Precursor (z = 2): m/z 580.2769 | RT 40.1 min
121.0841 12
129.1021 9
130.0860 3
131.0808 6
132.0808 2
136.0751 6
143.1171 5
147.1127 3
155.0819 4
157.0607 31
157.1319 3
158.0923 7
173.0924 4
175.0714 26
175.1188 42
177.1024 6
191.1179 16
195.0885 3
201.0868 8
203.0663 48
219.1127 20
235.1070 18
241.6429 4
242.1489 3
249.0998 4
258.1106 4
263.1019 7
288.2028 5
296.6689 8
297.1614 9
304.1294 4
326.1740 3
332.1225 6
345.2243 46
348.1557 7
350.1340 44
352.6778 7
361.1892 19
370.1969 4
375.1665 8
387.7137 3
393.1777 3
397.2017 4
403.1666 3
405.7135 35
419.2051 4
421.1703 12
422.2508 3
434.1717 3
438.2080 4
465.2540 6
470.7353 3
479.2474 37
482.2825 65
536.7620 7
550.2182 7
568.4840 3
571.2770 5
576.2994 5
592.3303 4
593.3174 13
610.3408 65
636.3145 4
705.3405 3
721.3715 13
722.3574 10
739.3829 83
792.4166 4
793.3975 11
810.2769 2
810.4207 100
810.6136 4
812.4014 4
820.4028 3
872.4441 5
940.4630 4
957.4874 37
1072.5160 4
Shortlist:
  SDFAEQHGLR (0.99)
Modified residues: none | Calculated mass: 1158.5418 Da | Share of listed intensity explained: 82% | Bonds covered: 9 of 9 | Observed mass: 1158.539 Da | Order not shown by the fragments: none
Fragment matches: 175.1188 = y1, 288.2028 = y2, 345.2243 = y3, 482.2825 = y4, 610.3408 = y5, 739.3829 = y6, 370.1969 = y6++, 810.4207 = y7, 405.7135 = y7++, 957.4874 = y8, 479.2474 = y8++, 1072.5160 = y9, 536.7620 = y9++, 203.0663 = b2, 350.1340 = b3, 421.1703 = b4, 550.2182 = b5, 158.0923 = y1-NH3, 465.2540 = y4-NH3, 593.3174 = y5-NH3, 297.1614 = y5-NH3++, 721.3715 = y6-H2O, 722.3574 = y6-NH3, 361.1892 = y6-H2O++, 792.4166 = y7-H2O, 793.3975 = y7-NH3, 397.2017 = y7-NH3++, 940.4630 = y8-NH3, 470.7353 = y8-NH3++, 332.1225 = b3-H2O, 175.0714 = a2, 393.1777 = a4, 571.2770 = precursor-H2O++, 173.0924 = int. AE-CO, 191.1179 = int. FA-CO, 195.0885 = int. HG, 201.0868 = int. AE, 219.1127 = int. FA, 235.1070 = int. DF-CO, 258.1106 = int. EQ, 263.1019 = int. DF, 348.1557 = int. FAE

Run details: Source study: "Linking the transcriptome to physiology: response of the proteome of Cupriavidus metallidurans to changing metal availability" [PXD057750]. Origin (species): Cupriavidus metallidurans CH34. Cupriavidus metallidurans CH34 and its plasmid-free derivative AE104 were challenged with a toxic metal mix or starved of metals with EDTA and compared with untreated controls. Label-free bottom-up proteomics measured the proteome changes after 3 hours (1.5 cell duplications), in soluble and membrane fractions. Enzyme: trypsin. Instrument and fragmentation method: Orbitrap Exploris 480, HCD.